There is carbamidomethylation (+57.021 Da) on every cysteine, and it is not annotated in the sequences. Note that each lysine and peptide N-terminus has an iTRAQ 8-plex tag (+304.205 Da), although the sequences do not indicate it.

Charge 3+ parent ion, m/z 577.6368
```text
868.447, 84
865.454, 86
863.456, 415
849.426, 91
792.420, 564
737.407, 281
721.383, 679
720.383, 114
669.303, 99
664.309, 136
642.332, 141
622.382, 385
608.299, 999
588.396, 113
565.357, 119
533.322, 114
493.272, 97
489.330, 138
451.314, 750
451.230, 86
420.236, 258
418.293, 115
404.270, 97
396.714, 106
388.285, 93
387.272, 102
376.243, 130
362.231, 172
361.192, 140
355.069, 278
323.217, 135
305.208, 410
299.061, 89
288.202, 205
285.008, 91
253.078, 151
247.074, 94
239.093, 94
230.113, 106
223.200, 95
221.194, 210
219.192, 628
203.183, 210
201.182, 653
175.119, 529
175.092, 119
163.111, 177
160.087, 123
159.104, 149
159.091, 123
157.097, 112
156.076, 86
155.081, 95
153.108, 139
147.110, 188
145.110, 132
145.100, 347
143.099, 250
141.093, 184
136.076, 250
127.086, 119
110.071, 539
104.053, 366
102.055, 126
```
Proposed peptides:
  GMDLAAMDGNK	0.99
Formula: C58[13C]14H123N19[15N]2O23S2
Theoretical neutral mass: 1729.8953 Da
Precursor error: -3.9 ppm
Cleavages seen: 10 of 10
Neutral mass: 1729.889 Da
Peak assignments:
mz,ion
104.053,imm M
305.208,tag ion
362.231,b1
451.314,y1
493.272,b2
565.357,y2
608.299,b3
622.382,y3
720.383,y4-17
721.383,b4
737.407,y4
792.420,b5
863.456,b6
868.447,y5

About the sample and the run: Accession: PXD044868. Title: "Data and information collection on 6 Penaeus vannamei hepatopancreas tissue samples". Sample: Penaeus vannamei. Shrimp (Penaeus vannamei) were injected with dsRNA against interferon regulatory factor (PvIRF) or control EGFP dsRNA, then infected with white spot syndrome virus 12 h later. Hepatopancreas was collected 12 h after infection, pooled into three subgroups per group, and profiled by iTRAQ quantitative proteomics. Recorded for this sample: material: hepatopancreas; treatment: white spot syndrome virus infection; time: 12 h post infection. The protein sample was treated with trypsin for digestion. The instrument was Q Exactive HF.